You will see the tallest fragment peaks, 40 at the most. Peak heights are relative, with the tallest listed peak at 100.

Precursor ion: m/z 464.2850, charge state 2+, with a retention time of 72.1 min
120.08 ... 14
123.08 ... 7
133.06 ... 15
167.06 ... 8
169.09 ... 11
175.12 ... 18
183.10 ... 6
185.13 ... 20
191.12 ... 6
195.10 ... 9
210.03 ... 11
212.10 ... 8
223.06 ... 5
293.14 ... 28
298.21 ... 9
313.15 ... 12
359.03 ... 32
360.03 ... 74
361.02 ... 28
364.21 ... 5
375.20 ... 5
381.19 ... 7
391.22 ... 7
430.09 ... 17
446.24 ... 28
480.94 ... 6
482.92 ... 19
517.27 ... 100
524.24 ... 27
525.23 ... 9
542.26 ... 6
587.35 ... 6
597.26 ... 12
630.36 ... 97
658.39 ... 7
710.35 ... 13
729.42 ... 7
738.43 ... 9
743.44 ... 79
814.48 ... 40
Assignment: LALLAAAER
Conf.: very strong, 99%
Mods: none; Monoisotopic mass: 926.5549 Da; Precursor mass error: +0.6 ppm; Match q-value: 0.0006; Organism: Chlamydomonas reinhardtii; Observed mass: 926.555 Da; Order not fixed by the main ion series: A7-E8
Peaks accounted for: y5 at 517.27, y6 at 630.36, y7 at 743.44, y8 at 814.48, y4 at 446.24, b2 at 185.13, y1 at 175.12, b3 at 298.21, y3 at 375.20

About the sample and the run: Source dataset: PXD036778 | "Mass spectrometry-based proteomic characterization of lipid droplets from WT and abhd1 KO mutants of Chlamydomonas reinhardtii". The sample was sourced from Chlamydomonas reinhardtii. The sample: material: isolated lipid droplets; treatment: nitrogen starvation; genotype: abhd1-2 knockout. The digestion used trypsin. The measurements were made on Q Exactive HF.